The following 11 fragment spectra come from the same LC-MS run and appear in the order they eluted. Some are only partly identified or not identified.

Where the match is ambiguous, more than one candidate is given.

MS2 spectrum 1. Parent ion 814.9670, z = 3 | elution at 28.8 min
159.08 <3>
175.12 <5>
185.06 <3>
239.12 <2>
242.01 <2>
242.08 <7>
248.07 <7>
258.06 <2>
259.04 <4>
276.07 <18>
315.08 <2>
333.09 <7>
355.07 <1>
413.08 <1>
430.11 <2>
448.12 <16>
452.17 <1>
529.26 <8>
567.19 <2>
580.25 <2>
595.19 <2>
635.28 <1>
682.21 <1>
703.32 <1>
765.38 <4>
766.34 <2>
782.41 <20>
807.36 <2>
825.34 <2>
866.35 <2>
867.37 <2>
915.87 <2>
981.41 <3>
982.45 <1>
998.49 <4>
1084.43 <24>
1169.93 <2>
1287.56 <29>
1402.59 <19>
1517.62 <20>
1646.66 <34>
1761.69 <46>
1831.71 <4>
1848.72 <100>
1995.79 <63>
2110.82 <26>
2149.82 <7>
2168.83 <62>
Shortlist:
1) DC[+57.0215]GDFSDEDDC[+57.0215]ESEPRPPC[+57.0215]R	99%
Modifications: carbamidomethylation on C2, carbamidomethylation on C11 and carbamidomethylation on C19
Intensity explained: 80%
Bond coverage: 13 of 19
Fragment assignments:
- 175.12: y1
- 529.26: y4
- 782.41: y6
- 998.49: y8
- 1287.56: y10
- 1402.59: y11
- 1517.62: y12
- 1646.66: y13
- 1761.69: y14
- 1848.72: y15
- 1995.79: y16
- 2110.82: y17
- 1084.43: y18²⁺
- 276.07: b2
- 333.09: b3
- 448.12: b4
- 595.19: b5
- 635.28: y10-H2O²⁺
- 1831.71: y15-NH3
- 2149.82: y18-H2O
- 258.06: b2-H2O
- 315.08: b3-H2O
- 430.11: b4-H2O
- 248.07: a2
- 567.19: a5

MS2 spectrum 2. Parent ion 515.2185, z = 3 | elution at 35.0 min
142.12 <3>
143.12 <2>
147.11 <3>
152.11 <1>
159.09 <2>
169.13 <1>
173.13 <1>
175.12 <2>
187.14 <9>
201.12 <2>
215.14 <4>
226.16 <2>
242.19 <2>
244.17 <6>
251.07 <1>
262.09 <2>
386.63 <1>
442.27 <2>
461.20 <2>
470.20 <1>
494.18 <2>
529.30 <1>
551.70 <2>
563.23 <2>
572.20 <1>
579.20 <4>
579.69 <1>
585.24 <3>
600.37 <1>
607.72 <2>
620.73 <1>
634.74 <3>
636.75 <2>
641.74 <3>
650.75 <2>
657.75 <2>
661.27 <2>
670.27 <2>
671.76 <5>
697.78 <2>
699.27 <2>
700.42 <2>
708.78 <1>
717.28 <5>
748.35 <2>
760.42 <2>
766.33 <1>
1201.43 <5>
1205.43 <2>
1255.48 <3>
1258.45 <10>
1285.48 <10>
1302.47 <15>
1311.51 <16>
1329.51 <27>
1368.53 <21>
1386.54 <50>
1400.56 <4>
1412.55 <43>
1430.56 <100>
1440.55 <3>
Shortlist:
1) ITC[+57.0215]TEEGWSPTPK with a calcium ion in place of two protons (+37.947 Da); the site is not settled	90%
Fragment assignments:
- 147.11: y1
- 244.17: y2
- 442.27: y4
- 529.30: y5
- 470.20: y8²⁺
- 585.24: y10²⁺
- 1329.51: y11
- 1430.56: y12
- 215.14: b2
- 226.16: y2-H2O
- 461.20: y8-H2O²⁺
- 1311.51: y11-H2O
- 1412.55: y12-H2O
- 187.14: a2
- 262.09: int(TC[+57.0215])
- 159.09: immonium W

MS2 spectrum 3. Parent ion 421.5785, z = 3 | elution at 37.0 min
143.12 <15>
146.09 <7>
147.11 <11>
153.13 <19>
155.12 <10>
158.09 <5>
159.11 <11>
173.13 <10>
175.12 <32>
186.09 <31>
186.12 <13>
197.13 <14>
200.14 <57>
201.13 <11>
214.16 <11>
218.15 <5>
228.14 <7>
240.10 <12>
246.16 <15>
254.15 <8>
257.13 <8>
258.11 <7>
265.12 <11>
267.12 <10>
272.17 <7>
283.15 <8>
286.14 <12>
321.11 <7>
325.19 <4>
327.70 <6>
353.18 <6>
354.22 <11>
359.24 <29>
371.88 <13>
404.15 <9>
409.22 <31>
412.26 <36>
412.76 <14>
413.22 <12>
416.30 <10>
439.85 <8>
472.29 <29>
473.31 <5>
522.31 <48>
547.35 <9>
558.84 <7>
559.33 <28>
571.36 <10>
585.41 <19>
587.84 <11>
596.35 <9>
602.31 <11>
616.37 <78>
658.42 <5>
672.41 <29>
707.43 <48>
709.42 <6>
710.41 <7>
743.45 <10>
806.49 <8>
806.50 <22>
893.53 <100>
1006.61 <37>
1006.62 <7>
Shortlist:
1) AGQLSVK[+57.0215]LYAR	90%
Modifications: carbamidomethylation on K7
Intensity explained: 38%
Bond coverage: 9 of 10
Fragment assignments:
- 175.12: y1
- 246.16: y2
- 409.22: y3
- 522.31: y4
- 707.43: y5
- 354.22: y5²⁺
- 806.49: y6
- 893.53: y7
- 1006.61: y8
- 596.35: y10²⁺
- 257.13: b3
- 158.09: y1-NH3
- 558.84: y9-H2O²⁺
- 559.33: y9-NH3²⁺
- 587.84: y10-NH3²⁺
- 240.10: b3-NH3
- 353.18: b4-NH3

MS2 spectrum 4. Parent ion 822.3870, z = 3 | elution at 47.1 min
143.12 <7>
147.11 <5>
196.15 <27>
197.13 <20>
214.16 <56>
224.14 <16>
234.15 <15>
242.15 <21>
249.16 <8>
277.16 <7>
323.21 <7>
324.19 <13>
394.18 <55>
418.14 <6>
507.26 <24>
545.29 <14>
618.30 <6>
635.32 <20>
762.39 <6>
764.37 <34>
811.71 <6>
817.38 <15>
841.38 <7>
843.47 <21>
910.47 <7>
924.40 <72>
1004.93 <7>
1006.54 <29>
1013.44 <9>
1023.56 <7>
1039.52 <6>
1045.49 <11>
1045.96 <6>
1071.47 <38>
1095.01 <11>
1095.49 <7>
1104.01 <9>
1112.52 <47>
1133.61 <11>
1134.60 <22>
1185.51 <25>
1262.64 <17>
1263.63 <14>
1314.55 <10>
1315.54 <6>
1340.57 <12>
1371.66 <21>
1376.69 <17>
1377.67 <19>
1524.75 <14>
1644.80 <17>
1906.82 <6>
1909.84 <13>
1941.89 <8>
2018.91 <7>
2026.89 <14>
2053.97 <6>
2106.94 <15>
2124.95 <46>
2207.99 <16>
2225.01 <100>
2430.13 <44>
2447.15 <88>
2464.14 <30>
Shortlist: no peptide assigned

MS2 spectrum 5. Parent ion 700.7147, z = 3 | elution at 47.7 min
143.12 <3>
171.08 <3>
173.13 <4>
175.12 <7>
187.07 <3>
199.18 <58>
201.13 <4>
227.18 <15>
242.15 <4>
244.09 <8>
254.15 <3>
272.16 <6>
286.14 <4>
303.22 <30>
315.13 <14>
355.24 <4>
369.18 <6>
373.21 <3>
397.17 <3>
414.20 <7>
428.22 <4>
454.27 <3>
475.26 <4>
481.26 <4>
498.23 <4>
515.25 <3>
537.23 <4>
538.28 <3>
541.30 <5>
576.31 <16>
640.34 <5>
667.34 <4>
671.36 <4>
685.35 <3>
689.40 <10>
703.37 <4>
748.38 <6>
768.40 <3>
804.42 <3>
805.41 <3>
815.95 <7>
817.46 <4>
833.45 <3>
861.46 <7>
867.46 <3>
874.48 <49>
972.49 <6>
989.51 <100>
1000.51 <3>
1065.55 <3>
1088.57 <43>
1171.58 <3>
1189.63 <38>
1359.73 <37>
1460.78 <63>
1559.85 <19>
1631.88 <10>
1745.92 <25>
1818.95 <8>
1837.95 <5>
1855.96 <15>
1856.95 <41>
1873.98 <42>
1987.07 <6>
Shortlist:
1) LIQDAVTGLTVN[+0.9840]GQITGDKR	99%
Modifications: deamidation on N12
Intensity explained: 87%
Bond coverage: 17 of 19
Fragment assignments:
- 175.12: y1
- 303.22: y2
- 475.26: y4
- 576.31: y5
- 689.40: y6
- 817.46: y7
- 874.48: y8
- 989.51: y9
- 1088.57: y10
- 1189.63: y11
- 1359.73: y13
- 1460.78: y14
- 1559.85: y15
- 815.95: y16²⁺
- 1745.92: y17
- 1873.98: y18
- 1987.07: y19
- 227.18: b2
- 355.24: b3
- 541.30: b5
- 972.49: y9-NH3
- 671.36: y13-H2O²⁺
- 1855.96: y18-H2O
- 1856.95: y18-NH3
- 199.18: a2
- 173.13: int(VT-CO)
- 187.07: int(DA)
- 201.13: int(VT)
- 242.15: int(IQ)
- 244.09: int(QD)
- 254.15: int(AVT-H2O)
- 272.16: int(AVT)
- 286.14: int(DAV)
- 315.13: int(QDA)
- 373.21: int(TGLT)
- 414.20: int(QDAV)
- 428.22: int(IQDA)

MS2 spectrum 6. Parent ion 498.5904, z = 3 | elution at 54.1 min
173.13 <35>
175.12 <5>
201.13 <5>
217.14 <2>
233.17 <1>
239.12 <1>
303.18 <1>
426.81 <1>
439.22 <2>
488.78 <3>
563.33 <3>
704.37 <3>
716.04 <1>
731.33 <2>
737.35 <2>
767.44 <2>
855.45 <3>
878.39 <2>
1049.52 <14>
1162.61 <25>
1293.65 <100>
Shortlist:
1) SLMLH[+57.0215]YEFLQR	75%
Fragment assignments:
- 175.12: y1
- 303.18: y2
- 563.33: y4
- 855.45: y6
- 1049.52: y7
- 1162.61: y8
- 1293.65: y9
- 201.13: b2
- 173.13: a2
- 439.22: int(MLH[+57.0215])

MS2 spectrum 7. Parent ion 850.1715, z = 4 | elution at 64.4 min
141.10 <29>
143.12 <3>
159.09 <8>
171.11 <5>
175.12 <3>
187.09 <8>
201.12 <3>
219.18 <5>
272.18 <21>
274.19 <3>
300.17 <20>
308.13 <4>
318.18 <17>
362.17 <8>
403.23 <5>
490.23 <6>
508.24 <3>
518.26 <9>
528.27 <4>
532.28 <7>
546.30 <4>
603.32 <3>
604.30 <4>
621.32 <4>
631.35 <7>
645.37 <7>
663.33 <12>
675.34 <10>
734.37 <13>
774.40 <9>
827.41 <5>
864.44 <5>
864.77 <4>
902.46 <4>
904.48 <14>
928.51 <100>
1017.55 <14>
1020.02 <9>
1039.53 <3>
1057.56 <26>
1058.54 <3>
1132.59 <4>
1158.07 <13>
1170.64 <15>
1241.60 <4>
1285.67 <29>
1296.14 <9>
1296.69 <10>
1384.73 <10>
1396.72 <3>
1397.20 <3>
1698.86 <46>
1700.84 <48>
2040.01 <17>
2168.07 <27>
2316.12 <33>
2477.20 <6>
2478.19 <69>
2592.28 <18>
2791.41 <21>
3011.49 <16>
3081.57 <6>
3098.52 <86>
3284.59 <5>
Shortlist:
1) LWSGYSLLYFEGQEK[+14.0157]AHNQDLGLAGSC[+57.0215]LAR	70%
2) LWSGYSLLYFEGQE[+14.0157]KAHNQDLGLAGSC[+57.0215]LAR	15%
Fragment assignments (best match):
- 175.12: y1
- 663.33: y6
- 734.37: y7
- 904.48: y9
- 1017.55: y10
- 1132.59: y11
- 528.27: y15³⁺
- 1020.02: y19²⁺
- 2168.07: y20
- 1158.07: y21²⁺
- 2478.19: y22
- 1296.14: y23²⁺
- 864.44: y23³⁺
- 2791.41: y25
- 3011.49: y27
- 3098.52: y28
- 3284.59: y29
- 300.17: b2
- 675.34: b17³⁺
- 2477.20: b21-NH3
- 272.18: a2
- 143.12: int(LG-CO)
- 171.11: int(LG)
- 201.12: int(SL)
- 308.13: int(SGY)
- 159.09: immonium W

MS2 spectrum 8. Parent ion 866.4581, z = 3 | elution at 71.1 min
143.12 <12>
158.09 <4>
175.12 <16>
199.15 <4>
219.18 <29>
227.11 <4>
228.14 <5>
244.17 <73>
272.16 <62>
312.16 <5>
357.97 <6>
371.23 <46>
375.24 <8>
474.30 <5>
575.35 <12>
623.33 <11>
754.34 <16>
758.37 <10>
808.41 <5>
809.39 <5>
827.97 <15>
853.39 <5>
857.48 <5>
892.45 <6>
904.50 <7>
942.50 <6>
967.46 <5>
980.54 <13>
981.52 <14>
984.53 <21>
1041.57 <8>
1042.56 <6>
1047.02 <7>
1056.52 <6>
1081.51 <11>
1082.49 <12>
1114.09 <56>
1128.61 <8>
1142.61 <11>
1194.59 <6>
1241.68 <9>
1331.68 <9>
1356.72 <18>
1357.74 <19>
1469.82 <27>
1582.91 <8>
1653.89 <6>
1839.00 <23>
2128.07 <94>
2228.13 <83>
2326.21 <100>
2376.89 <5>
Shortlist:
1) [+57.0215]-TLVVC[+57.0215]EGQALLDVTHSELTVTVR	65%
Fragment assignments:
- 175.12: y1
- 375.24: y3
- 474.30: y4
- 575.35: y5
- 904.50: y8
- 1041.57: y9
- 1142.61: y10
- 1356.72: y12
- 1469.82: y13
- 1582.91: y14
- 1653.89: y15
- 1839.00: y17
- 984.53: y18²⁺
- 2128.07: y19
- 1114.09: y20²⁺
- 2326.21: y21
- 272.16: b2
- 371.23: b3
- 1241.68: b11
- 158.09: y1-NH3
- 244.17: a2

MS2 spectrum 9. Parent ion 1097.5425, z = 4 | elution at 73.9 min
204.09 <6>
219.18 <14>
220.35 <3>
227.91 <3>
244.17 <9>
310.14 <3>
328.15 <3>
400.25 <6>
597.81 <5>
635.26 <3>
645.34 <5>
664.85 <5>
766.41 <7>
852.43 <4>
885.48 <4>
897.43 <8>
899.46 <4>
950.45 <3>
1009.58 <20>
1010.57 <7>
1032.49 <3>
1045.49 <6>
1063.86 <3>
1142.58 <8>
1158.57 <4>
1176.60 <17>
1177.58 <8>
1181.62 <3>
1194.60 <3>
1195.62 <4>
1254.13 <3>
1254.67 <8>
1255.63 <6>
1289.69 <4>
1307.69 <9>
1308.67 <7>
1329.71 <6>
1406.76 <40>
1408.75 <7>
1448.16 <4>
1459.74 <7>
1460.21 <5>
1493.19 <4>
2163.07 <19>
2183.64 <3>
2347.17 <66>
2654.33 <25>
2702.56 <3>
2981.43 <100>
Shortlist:
1) LLEPHC[+57.0215]FPLSLVPTEFC[+57.0215]PSPPALK[+14.0157]DGFVQDEGTM[+15.9949]FPVGK	20%
2) LLEPHC[+57.0215]FPLSLVPTEFC[+57.0215]PSPPALKDGFVQDE[+14.0157]GTM[+15.9949]FPVGK	5%
Fragment assignments (best match):
- 400.25: y4
- 852.43: y8
- 2163.07: y20
- 2347.17: y22
- 2981.43: y27
- 897.43: b7
- 1194.60: b10
- 597.81: b10²⁺
- 1307.69: b11
- 1406.76: b12
- 1176.60: b10-H2O
- 1289.69: b11-H2O
- 645.34: b11-H2O²⁺

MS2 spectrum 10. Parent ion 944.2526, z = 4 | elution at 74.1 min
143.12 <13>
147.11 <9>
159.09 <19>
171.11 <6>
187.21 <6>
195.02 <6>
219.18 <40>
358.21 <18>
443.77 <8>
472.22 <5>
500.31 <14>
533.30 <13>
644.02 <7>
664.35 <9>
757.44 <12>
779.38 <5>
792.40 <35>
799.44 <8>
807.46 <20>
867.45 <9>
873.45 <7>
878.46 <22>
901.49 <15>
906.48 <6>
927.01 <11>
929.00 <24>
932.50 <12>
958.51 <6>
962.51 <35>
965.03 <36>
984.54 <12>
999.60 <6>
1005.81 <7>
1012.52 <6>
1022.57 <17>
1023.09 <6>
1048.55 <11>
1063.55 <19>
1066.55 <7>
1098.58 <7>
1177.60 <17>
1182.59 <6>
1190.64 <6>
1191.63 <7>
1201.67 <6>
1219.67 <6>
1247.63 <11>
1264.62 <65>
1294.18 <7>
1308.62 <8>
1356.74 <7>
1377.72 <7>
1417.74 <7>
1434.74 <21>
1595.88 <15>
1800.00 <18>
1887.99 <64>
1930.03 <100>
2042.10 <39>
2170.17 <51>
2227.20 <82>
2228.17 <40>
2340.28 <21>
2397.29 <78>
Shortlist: not identified

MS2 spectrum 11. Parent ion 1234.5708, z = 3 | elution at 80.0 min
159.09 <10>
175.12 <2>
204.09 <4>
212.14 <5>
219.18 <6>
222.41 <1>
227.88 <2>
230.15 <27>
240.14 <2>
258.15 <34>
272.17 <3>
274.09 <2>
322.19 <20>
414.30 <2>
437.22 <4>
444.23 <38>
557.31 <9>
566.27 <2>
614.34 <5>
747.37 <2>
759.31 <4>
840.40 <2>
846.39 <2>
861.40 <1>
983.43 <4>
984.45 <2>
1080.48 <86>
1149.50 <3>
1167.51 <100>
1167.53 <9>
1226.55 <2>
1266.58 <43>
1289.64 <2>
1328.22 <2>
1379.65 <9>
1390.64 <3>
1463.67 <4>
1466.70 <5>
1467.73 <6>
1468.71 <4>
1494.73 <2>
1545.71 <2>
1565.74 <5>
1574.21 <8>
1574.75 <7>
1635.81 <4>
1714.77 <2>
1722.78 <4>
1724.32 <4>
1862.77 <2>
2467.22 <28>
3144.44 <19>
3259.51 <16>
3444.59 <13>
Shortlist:
1) [+57.0215]-SLWIGYSFLMHTAAGDEGGGQSLVSPGSC[+57.0215]LEDFR	35%
Fragment assignments:
- 175.12: y1
- 322.19: y2
- 437.22: y3
- 566.27: y4
- 983.43: y8
- 1080.48: y9
- 1167.51: y10
- 1266.58: y11
- 1379.65: y12
- 1466.70: y13
- 3444.59: y32
- 1722.78: y32²⁺
- 258.15: b2
- 444.23: b3
- 557.31: b4
- 614.34: b5
- 747.37: b12²⁺
- 1635.81: b14
- 1149.50: y10-H2O
- 846.39: y16-NH3²⁺
- 240.14: b2-H2O
- 230.15: a2
- 159.09: immonium W

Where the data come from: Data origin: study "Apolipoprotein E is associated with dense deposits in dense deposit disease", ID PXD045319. The sample derives from Homo sapiens. Experimental condition: material: laser-microdissected glomeruli (FFPE kidney biopsy); clinical group: dense deposit disease. The protein sample was treated with trypsin for digestion.